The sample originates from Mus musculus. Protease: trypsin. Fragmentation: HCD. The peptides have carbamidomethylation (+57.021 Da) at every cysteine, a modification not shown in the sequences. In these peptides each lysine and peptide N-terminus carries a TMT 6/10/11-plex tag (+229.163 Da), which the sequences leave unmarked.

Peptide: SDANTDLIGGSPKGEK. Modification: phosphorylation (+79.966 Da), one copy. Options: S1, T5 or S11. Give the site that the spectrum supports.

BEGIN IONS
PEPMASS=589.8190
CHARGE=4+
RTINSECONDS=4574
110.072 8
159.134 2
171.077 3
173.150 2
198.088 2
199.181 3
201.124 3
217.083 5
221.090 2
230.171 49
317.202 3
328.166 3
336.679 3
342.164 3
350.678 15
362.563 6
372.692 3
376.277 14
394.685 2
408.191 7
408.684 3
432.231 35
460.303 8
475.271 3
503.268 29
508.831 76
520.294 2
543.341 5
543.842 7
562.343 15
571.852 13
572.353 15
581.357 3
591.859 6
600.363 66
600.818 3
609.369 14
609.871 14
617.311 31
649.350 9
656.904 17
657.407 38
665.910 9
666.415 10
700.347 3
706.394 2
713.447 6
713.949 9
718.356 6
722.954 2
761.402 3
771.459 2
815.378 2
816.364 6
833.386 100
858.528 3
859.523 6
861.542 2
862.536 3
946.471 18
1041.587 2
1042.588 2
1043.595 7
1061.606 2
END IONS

Site = S11; peptide = SDANTDLIGGS(+79.97)PKGEK. When tested against y8^2+ at 649.350, b6 at 833.386 and b7 at 946.471, the placement at S11 holds and the placement at T5 does not. Judged by b2 at 432.231, b4 at 617.311 and b6 at 833.386, the fit is to S11 and not to S1.

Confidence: 99%
Annotated peaks:
ion	m/z
internal TD	217.083
intact tag	230.171
b1	317.202
y1	376.277
b2	432.231
y4^2+	460.303
a3	475.271
b3	503.268
y5^2+	508.831
y6-H3PO4^2+	543.341
y6-H3PO4^2+ isotope	543.842
y3	562.343
y7-H3PO4^2+	571.852
y7-H3PO4^2+ isotope	572.353
y8-H3PO4^2+	600.363
b4	617.311
y8^2+	649.350
y9-H3PO4^2+	656.904
b5-H2O	700.347
y10-H3PO4^2+	713.447
y10-H3PO4^2+ isotope	713.949
b5	718.356
b6-H2O	815.378
b6-NH3	816.364
b6	833.386
b7	946.471